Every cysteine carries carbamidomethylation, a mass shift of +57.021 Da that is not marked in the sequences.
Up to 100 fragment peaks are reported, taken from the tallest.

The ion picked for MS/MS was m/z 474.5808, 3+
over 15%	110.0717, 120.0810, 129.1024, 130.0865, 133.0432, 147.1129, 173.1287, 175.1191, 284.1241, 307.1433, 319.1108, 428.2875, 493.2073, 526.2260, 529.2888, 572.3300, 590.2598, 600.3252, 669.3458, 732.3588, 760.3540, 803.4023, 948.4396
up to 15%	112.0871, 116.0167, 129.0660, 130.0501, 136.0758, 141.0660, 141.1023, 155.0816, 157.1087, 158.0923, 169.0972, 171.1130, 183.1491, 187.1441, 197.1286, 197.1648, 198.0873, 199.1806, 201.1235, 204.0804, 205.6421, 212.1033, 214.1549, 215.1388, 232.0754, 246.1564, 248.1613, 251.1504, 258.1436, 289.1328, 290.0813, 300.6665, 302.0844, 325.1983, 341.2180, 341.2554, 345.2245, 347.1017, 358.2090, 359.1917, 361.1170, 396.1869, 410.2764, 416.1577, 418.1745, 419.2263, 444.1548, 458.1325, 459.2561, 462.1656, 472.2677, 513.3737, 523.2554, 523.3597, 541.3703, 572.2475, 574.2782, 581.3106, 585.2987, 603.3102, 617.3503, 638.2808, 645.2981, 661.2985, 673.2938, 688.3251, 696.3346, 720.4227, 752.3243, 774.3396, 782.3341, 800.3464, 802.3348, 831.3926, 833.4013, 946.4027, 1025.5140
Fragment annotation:
ion	m/z
y1 +K	147.1129
y2 +T	248.1613
y4 +M(ox)Q	523.2554
y5 +D	638.2808
y6 +N	752.3243
b3 +KLV	341.2554
b4 +S	428.2875
b5 +I	541.3703
y1-H2O	129.1024
y1-NH3	130.0865
y3-H2O	358.2090
y3-NH3	359.1917
y4-CH4SO	459.2561
y6-CH4SO	688.3251
b4-H2O	410.2764
b4-H2O²⁺	205.6421
b5-H2O	523.3597
a5	513.3737
Plausible peptides:
1) KLVSIENDM(ox)QTK, 0.90
PTMs: oxidation on M9 | Matched intensity: 18% | Bond coverage: 8 of 11 | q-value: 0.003 | Observed mass: 1420.721 Da | Order not fixed by the main ion series: K1-V3, M9-Q10

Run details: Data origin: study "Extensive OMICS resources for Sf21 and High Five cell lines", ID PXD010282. Species in the dataset: Spodoptera frugiperda and Trichoplusia ni. Recorded for this sample: strain: Sf21; material: cells; extract: tryptic peptides, high pH reversed-phase prefractionated; method: MaxQuant Andromeda peak list, HCD FTMS. Protease used: trypsin. The peak lists were processed by MaxQuant, which moves fragments of known charge to their 1+ m/z.